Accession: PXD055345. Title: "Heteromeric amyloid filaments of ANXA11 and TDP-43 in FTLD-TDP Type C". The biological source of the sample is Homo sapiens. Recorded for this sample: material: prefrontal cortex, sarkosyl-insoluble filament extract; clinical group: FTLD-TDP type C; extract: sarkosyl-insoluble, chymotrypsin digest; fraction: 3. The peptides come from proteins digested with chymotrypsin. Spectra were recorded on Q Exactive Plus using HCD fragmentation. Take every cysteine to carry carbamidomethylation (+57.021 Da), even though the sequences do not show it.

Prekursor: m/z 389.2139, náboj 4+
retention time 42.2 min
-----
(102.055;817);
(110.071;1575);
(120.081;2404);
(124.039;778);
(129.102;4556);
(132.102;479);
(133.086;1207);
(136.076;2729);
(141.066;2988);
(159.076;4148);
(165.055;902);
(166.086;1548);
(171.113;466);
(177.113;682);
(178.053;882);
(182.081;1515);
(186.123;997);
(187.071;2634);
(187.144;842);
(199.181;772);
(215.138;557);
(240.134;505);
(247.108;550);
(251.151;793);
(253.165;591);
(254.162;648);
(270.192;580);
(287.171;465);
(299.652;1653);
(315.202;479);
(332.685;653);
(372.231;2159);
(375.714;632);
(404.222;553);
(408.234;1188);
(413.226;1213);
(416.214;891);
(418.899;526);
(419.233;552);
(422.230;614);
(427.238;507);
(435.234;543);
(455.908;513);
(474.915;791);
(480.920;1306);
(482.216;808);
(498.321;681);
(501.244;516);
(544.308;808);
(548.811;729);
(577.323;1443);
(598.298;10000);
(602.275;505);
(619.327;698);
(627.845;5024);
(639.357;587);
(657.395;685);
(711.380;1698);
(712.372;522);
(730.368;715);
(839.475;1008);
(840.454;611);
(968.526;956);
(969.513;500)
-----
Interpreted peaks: [(182.081, "y(1) +Y"), (501.244, "y(3) +RY"), (598.298, "y(4) +P"), (299.652, "y(4)(2+)"), (711.380, "y(5) +L"), (839.475, "y(6) +K"), (968.526, "y(7) +E"), (548.811, "y(8)(2+) +K"), (577.323, "y(9)(2+) +G"), (627.845, "y(10)(2+) +T"), (418.899, "y(10)(3+)"), (480.920, "y(12)(3+) +GE"), (171.113, "b(2) +LG"), (422.230, "b(8)(2+)"), (619.327, "y(10)-17(2+)"), (413.226, "b(8)-18(2+)"), (141.066, "int. TG-18"), (159.076, "int. TG"), (186.123, "int. GK"), (187.071, "int. GE"), (254.162, "int. PR"), (287.171, "int. TGK"), (416.214, "int. ETGK"), (102.055, "imm E"), (136.076, "imm Y"), (419.233, "y(10)(3+) M+1")]
Candidates, best first:
#1 LGETGKEKLPRYY | 99%
Mods: none
Formula: C71H112N18O21
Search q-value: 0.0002
Protein match: Small ribosomal subunit protein uS17 (RPS11, P62280)
Protein's organism: Homo sapiens
Measured neutral mass: 1552.826 Da
Residues whose order the peaks leave open: R11-Y12